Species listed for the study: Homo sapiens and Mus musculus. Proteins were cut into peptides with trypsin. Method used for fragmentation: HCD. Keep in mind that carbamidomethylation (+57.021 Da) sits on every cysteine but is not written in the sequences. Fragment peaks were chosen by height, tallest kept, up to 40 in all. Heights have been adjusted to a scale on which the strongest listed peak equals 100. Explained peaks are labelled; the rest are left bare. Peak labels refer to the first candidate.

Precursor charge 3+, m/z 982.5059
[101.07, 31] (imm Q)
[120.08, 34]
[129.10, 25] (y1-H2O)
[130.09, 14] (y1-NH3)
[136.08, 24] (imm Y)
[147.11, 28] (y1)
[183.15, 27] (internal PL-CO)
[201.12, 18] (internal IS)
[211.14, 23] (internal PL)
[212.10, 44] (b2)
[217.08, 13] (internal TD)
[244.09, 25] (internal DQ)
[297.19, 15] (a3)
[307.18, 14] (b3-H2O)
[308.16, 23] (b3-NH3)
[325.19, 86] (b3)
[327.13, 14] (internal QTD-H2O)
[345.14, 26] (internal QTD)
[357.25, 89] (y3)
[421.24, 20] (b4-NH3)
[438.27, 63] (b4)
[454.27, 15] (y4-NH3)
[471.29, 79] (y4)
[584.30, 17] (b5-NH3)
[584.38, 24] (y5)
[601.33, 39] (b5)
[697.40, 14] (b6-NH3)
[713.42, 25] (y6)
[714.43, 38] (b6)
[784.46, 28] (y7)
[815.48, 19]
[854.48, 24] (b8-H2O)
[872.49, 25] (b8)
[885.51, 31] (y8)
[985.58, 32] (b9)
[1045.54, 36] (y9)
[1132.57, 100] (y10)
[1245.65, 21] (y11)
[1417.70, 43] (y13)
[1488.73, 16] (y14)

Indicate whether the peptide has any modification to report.
None.

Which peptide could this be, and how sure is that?
NPLLYLTGIQTDQAGDISCTAEINPLK
Confidence in the match: almost certain

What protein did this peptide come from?
Integrin alpha-2 (Itga2, Q62469, Mus musculus), residues 998 to 1024.

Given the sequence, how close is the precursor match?
The mass error is +3.6 ppm, as the calculated m/z is 982.5023.

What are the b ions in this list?
b2, b3, b4, b5, b6, b8 and b9.

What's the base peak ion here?
Assignment for m/z 1132.57: y10, i.e. the last 10 residues (SCTAEINPLK), charge 1+.